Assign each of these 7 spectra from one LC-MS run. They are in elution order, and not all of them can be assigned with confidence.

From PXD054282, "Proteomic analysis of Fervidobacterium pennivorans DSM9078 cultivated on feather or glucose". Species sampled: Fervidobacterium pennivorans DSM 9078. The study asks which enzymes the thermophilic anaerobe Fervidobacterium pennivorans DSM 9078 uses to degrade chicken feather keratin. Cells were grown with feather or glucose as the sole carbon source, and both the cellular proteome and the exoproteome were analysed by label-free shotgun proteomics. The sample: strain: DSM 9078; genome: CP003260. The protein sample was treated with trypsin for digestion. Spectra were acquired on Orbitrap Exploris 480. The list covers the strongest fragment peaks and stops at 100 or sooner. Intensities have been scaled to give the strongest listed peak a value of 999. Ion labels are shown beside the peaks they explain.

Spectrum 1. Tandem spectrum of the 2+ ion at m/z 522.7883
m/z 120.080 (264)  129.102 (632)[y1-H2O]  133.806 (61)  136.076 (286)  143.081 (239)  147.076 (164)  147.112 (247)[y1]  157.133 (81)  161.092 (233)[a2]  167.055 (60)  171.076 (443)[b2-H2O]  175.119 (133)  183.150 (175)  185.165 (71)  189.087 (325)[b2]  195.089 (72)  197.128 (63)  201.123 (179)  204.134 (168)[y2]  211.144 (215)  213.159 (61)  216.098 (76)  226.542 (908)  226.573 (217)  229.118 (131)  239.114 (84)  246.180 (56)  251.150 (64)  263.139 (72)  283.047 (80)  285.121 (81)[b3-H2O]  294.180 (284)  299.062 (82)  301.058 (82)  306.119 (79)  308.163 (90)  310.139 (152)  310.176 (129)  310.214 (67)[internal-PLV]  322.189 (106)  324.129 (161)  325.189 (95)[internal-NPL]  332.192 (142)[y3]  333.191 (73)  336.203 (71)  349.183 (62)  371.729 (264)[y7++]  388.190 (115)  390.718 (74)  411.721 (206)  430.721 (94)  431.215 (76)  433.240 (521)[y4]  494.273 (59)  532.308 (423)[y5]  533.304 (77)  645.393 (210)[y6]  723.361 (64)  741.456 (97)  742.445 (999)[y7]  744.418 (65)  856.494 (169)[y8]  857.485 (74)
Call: STNPLVTQGK
Confidence: 0.99
Modified residues: none | Formula: C44H77N13O16 | Share of listed intensity explained: 45% | Residues whose order the peaks leave open: S1-T2

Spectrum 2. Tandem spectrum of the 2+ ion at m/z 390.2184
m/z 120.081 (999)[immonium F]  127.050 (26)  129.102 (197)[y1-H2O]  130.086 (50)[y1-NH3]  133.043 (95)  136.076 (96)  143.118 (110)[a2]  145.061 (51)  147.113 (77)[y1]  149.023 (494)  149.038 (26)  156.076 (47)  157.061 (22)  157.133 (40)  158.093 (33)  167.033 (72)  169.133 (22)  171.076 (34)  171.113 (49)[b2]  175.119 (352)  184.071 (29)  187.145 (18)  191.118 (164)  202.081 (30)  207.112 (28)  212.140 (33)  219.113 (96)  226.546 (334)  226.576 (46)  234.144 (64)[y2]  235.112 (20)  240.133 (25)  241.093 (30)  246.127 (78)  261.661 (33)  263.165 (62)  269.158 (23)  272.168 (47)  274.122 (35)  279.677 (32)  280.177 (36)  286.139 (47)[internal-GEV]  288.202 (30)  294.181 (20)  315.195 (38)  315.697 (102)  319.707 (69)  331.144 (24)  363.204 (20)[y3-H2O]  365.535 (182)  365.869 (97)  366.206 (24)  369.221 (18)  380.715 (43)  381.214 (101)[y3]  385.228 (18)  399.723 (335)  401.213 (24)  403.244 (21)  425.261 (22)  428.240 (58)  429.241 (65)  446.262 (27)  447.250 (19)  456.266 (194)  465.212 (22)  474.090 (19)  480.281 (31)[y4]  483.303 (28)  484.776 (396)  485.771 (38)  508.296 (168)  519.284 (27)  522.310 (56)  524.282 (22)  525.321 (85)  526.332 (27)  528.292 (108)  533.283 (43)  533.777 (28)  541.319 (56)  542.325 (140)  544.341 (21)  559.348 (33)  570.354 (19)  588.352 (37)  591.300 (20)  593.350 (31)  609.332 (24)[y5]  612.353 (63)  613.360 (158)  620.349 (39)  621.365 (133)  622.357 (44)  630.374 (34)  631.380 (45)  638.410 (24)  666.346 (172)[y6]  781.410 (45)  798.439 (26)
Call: IGEVFSK
Confidence: 0.90
Modified residues: none | Formula: C36H58N8O11 | Share of listed intensity explained: 24% | Protein: DUF4340 domain-containing protein (Ferpe_0548, H9UAZ2) | Position in protein: 236-242 | Residues whose order the peaks leave open: none

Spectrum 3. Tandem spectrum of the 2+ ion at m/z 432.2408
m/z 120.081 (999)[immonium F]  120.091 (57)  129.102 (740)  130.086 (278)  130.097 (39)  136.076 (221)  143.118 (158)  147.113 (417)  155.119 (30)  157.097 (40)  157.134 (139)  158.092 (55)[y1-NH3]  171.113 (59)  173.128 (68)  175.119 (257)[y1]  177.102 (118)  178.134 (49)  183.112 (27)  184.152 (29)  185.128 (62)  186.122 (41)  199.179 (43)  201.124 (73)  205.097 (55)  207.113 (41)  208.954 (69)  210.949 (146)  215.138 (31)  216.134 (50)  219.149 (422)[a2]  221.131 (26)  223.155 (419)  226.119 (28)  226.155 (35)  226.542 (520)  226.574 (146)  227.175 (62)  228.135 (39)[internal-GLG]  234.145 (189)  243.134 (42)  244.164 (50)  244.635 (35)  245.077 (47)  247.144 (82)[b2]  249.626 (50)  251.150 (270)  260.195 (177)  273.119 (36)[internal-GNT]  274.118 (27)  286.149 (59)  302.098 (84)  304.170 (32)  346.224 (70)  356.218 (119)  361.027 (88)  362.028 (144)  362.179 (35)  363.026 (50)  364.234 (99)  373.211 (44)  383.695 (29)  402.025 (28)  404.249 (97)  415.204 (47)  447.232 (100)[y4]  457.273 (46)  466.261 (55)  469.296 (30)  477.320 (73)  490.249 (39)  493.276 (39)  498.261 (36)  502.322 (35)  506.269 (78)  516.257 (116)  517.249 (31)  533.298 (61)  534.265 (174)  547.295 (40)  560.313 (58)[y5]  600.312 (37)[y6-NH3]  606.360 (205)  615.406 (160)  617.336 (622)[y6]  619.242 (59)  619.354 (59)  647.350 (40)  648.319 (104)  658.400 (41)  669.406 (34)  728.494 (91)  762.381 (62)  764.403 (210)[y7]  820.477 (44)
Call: VFGLGNTR
Confidence: 0.99
Modified residues: none | Formula: C38H62N12O11 | Share of listed intensity explained: 27% | Protein: Hydrogenase, Fe-only (Ferpe_0862, H9UBT3) | Position in protein: 459-466 | Residues whose order the peaks leave open: G5-T7

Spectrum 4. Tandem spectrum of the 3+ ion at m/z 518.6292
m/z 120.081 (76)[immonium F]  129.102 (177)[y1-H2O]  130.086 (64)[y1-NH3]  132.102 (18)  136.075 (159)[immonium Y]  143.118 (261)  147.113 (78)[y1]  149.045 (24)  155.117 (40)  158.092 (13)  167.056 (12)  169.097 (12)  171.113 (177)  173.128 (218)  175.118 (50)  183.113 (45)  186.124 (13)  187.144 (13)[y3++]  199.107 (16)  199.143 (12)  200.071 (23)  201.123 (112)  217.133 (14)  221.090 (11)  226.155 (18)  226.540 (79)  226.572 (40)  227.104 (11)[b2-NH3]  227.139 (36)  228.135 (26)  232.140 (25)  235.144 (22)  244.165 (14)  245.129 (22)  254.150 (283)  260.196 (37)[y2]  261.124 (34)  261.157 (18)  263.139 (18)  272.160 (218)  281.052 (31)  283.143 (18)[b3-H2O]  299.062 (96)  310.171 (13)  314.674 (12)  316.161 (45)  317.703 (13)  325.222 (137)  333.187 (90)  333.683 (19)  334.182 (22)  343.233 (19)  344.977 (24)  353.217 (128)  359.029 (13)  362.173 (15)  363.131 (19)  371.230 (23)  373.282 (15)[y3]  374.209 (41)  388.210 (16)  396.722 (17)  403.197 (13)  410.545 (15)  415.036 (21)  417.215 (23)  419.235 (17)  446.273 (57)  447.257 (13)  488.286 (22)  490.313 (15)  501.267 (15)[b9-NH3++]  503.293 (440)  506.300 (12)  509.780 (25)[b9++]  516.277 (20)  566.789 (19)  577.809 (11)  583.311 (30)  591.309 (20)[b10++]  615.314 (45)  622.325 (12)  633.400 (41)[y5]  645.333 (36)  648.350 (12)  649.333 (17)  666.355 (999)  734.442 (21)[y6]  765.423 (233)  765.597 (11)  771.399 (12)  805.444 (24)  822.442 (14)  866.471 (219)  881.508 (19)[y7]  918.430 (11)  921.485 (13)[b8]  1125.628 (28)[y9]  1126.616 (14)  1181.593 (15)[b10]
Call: KDGKPFFTPYIIK
Confidence: 0.85
Modified residues: none | Formula: C77H116N16O18 | Share of listed intensity explained: 14% | Protein: 5'-nucleotidase/2',3'-cyclic phosphodiesterase-like hydrolase (Ferpe_0915, H9UBY3) | Position in protein: 131-143 | Residues whose order the peaks leave open: K1-K4, P5-F6

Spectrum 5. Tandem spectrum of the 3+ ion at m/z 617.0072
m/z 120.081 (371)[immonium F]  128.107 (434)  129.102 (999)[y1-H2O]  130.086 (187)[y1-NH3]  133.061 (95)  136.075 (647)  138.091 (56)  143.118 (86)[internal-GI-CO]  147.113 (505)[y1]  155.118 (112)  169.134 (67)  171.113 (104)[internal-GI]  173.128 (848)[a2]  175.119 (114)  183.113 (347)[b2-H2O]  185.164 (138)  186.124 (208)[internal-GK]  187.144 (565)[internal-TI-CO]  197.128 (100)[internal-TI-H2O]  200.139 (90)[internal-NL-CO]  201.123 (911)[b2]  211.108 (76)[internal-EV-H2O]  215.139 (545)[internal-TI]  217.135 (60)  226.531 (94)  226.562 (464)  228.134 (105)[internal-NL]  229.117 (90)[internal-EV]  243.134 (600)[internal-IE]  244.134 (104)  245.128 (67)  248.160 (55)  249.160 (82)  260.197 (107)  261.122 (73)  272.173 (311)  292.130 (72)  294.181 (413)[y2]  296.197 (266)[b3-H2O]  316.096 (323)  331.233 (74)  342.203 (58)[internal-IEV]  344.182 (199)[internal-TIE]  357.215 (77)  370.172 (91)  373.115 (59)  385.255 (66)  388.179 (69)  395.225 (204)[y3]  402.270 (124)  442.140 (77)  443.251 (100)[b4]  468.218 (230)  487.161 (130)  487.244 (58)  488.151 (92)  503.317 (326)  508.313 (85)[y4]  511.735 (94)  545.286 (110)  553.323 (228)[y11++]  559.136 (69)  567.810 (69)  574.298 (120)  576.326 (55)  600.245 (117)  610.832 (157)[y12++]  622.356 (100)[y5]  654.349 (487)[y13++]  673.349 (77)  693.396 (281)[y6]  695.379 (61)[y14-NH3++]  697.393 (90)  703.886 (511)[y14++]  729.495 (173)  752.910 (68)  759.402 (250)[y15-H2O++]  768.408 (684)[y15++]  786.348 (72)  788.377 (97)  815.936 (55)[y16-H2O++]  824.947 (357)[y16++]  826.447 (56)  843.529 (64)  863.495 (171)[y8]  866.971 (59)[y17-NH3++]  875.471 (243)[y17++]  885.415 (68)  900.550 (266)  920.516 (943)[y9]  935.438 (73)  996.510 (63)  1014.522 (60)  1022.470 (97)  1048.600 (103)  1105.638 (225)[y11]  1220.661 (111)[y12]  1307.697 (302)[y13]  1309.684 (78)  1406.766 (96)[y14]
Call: VTIEVSDGKGGIANLTFK
Confidence: 0.99
Modified residues: none | Formula: C82H137N21O27 | Share of listed intensity explained: 65% | Protein: Uncharacterized protein (Ferpe_1343, H9UD27) | Position in protein: 281-298 | Residues whose order the peaks leave open: G8-K9, G11-I12

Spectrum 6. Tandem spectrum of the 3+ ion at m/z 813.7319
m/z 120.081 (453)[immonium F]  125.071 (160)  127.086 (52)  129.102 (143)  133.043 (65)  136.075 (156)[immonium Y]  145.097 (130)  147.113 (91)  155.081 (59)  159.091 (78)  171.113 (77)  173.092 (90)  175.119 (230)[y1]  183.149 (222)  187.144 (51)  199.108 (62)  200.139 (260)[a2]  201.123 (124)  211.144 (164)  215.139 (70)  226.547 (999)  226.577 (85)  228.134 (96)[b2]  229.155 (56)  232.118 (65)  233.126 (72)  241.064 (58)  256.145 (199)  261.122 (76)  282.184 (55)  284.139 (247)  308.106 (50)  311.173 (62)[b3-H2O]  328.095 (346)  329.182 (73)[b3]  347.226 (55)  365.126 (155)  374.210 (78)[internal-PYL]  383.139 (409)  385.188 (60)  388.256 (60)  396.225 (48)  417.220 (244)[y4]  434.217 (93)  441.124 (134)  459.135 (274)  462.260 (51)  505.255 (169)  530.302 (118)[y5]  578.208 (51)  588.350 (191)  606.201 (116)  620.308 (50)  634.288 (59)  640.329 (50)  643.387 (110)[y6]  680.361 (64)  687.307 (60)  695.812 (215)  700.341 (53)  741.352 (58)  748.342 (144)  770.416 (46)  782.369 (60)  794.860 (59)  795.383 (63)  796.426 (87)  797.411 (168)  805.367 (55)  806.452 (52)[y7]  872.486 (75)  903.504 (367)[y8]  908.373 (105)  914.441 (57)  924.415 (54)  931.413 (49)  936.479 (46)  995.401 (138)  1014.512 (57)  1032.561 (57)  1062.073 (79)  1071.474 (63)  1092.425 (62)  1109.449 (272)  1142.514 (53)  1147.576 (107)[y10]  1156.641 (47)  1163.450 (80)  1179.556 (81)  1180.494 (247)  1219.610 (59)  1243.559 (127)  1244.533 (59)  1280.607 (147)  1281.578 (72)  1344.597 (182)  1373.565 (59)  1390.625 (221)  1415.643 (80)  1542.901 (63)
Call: NITLSDFAGGSGTADEPYLIGNAR
Confidence: 0.90
Modified residues: none | Formula: C105H163N29O38 | Share of listed intensity explained: 20% | Protein: GLUG motif-containing protein (Ferpe_1998, H9UEV3) | Position in protein: 448-471 | Residues whose order the peaks leave open: N1-I2, L4-A14, D15-E16, G21-A23

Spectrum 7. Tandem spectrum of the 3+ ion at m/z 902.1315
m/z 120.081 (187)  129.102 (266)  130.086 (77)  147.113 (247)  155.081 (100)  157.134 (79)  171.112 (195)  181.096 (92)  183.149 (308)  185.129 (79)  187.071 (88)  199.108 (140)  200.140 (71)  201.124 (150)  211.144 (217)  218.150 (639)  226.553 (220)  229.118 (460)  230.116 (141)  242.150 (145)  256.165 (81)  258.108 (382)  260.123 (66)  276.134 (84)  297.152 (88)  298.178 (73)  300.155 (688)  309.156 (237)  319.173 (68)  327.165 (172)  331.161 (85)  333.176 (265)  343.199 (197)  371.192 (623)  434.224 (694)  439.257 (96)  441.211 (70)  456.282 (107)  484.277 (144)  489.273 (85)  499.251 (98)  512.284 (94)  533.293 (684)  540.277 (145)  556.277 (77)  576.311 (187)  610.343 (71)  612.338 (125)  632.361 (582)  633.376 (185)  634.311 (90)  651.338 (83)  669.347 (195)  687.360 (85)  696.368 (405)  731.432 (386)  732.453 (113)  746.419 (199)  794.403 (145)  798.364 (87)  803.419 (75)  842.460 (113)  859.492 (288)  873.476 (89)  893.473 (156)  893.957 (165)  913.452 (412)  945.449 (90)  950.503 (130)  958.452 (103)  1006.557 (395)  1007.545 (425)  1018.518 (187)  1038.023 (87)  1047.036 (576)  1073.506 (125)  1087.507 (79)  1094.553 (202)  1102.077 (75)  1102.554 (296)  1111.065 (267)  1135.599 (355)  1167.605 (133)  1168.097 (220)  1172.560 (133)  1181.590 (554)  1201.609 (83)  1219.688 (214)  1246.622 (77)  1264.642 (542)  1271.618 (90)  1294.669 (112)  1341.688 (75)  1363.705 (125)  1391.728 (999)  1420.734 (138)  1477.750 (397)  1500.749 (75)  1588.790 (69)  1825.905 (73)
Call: no peptide assigned